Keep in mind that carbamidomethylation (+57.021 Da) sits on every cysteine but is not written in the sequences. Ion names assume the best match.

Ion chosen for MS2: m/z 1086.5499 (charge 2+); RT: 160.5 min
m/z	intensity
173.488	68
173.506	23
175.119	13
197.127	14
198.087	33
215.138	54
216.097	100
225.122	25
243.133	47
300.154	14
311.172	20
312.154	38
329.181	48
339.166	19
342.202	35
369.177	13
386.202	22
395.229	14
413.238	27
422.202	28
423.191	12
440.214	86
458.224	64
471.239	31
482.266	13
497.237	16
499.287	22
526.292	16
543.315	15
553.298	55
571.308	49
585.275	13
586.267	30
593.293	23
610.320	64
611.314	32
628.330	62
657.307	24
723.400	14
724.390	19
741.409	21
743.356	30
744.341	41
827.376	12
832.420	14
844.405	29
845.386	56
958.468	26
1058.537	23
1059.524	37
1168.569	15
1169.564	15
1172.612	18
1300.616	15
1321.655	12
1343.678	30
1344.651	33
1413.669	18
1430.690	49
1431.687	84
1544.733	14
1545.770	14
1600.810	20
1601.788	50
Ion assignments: 471.239 -> y4; 586.267 -> y5; 657.307 -> y6; 744.341 -> y7; 845.386 -> y8; 958.468 -> y9; 1059.524 -> y10; 1172.612 -> y11; 1344.651 -> y13; 1431.687 -> y14; 1601.788 -> y16; 243.133 -> b2; 458.224 -> b4; 571.308 -> b5; 628.330 -> b6; 741.409 -> b7; 827.376 -> y8-H2O; 1413.669 -> y14-H2O; 225.122 -> b2-H2O; 312.154 -> b3-H2O; 440.214 -> b4-H2O; 553.298 -> b5-H2O; 610.320 -> b6-H2O; 611.314 -> b6-NH3; 723.400 -> b7-H2O; 724.390 -> b7-NH3; 215.138 -> a2; 543.315 -> a5; 198.087 -> internal SQ-H2O; 216.097 -> internal SQ; 311.172 -> internal ISQ-H2O; 329.181 -> internal ISQ; 386.202 -> internal SQLG
Top hit: EISQLGISGDITLTSAN[+0.9840]HAMI [98%]
Molecular formula: C92H154N24O34S | Theoretical neutral mass: 2171.0780 Da | Precursor mass error: +3.3 ppm | Explained intensity: 67% | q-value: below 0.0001 | Organism: Mus musculus

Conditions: The analysed material came from Mus musculus. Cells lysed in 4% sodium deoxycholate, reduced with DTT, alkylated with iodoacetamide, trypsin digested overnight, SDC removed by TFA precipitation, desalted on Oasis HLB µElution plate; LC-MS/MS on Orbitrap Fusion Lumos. Cleavage enzyme: trypsin. Spectra from Orbitrap Fusion Lumos, fragmentation method HCD.